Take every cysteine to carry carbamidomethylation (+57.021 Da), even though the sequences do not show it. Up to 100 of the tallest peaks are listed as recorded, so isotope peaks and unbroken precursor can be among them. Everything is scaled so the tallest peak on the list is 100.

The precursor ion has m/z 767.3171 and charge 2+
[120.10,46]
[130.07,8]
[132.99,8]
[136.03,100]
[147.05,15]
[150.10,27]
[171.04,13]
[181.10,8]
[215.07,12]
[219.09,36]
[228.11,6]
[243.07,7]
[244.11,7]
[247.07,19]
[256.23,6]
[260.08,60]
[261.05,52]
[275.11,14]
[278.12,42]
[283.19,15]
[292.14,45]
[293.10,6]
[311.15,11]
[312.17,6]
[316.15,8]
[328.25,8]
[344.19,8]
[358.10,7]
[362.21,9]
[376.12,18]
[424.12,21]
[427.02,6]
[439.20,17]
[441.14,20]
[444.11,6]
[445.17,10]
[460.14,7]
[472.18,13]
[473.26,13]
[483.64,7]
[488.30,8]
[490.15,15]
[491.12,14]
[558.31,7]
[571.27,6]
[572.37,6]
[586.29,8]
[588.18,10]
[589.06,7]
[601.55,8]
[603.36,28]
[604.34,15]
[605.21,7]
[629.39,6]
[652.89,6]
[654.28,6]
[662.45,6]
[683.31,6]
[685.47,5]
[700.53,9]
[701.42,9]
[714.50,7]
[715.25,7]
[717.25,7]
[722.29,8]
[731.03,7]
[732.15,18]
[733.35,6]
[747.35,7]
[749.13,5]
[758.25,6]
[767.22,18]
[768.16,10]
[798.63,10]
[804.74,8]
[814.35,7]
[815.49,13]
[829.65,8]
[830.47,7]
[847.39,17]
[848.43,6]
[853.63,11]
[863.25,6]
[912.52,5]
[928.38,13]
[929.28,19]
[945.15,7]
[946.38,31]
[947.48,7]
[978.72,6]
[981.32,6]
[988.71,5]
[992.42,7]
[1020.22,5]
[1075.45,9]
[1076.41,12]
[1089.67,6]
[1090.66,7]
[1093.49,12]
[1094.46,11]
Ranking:
#1 DMENLEDVFYQM (near certain, 99%)
Monoisotopic mass: 1532.6163 Da; Error: +2.2 ppm; Cleavages seen: 10 of 11; Protein match: Complement factor B (CFB, P00751); Position in protein: 457-468; Observed mass: 1532.620 Da; Termini: one end was not made by the enzyme; Residues the ladder does not order: D1-M2
Peak assignments: 150.10 -> y1; 278.12 -> y2; 441.14 -> y3; 588.18 -> y4; 247.07 -> b2; 376.12 -> b3; 490.15 -> b4; 603.36 -> b5; 732.15 -> b6; 847.39 -> b7; 946.38 -> b8; 1093.49 -> b9; 132.99 -> y1-NH3; 260.08 -> y2-H2O; 424.12 -> y3-NH3; 571.27 -> y4-NH3; 358.10 -> b3-H2O; 472.18 -> b4-H2O; 473.26 -> b4-NH3; 586.29 -> b5-NH3; 715.25 -> b6-NH3; 928.38 -> b8-H2O; 929.28 -> b8-NH3; 1075.45 -> b9-H2O; 1076.41 -> b9-NH3; 219.09 -> a2; 120.10 -> immonium F; 136.03 -> immonium Y; 604.34 -> b5 isotope; 733.35 -> b6 isotope; 848.43 -> b7 isotope; 947.48 -> b8 isotope; 1094.46 -> b9 isotope

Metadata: The origin of the sample is Homo sapiens. Sample conditions: material: neuron-derived exosomes from blood plasma; clinical group: Parkinson disease; extract: L1CAM immunocapture, S-trap tryptic digest. Proteolytic enzyme: trypsin. Mass spectrometer Orbitrap Fusion, fragmentation HCD. Fragment masses are of low resolution, good to about 0.5 m/z.